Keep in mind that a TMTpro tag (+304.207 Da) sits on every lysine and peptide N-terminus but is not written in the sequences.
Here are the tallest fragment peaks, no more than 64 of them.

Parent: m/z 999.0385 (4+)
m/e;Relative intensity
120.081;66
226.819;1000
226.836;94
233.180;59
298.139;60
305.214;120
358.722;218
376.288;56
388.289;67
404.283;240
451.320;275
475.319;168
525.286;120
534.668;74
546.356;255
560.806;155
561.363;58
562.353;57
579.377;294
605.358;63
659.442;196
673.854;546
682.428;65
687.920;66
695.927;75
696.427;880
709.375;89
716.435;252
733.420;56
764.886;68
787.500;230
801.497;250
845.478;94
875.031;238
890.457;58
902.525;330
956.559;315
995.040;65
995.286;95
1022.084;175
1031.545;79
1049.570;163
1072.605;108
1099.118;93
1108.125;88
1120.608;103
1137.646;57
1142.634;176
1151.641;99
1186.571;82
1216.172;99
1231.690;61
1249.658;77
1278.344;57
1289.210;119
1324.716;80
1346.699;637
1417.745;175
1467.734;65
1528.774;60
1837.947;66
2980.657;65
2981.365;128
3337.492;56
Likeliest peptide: VAAIQNGKPIFYMTASFQAPEAGFEHQK
Match confidence: 99%
Runners-up: none close
Modifications: only the fixed ones; Calculated mass: 3992.1440 Da; Precursor mass error: -4.8 ppm; Share of listed intensity explained: 51%; Backbone bonds with an ion: 16 of 27; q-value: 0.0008; Neutral mass: 3992.125 Da; Order not shown by the fragments: G7-A15, S16-Q18, G23-F24
Annotation: {"120.081": "immonium F", "298.139": "int(APE)", "305.214": "intact tag", "358.722": "y3^2+", "376.288": "a1", "404.283": "b1", "451.320": "y1", "475.319": "b2", "525.286": "y6^2+", "546.356": "b3", "560.806": "y7^2+", "561.363": "y2-H2O", "562.353": "y2-NH3", "579.377": "y2", "659.442": "b4", "673.854": "y9^2+", "709.375": "y10^2+", "716.435": "y3", "764.886": "y11-NH3^2+", "787.500": "b5", "845.478": "y4", "890.457": "y13^2+", "1031.545": "y22^3+", "1049.570": "y6", "1099.118": "b15-NH3^2+", "1120.608": "y7", "1142.634": "b16-NH3^2+", "1216.172": "b17-NH3^2+", "1249.658": "y8", "1346.699": "y9", "1417.745": "y10", "1528.774": "y11-NH3"}

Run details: The peptides result from digestion with trypsin. The spectra were recorded on Orbitrap Fusion Lumos.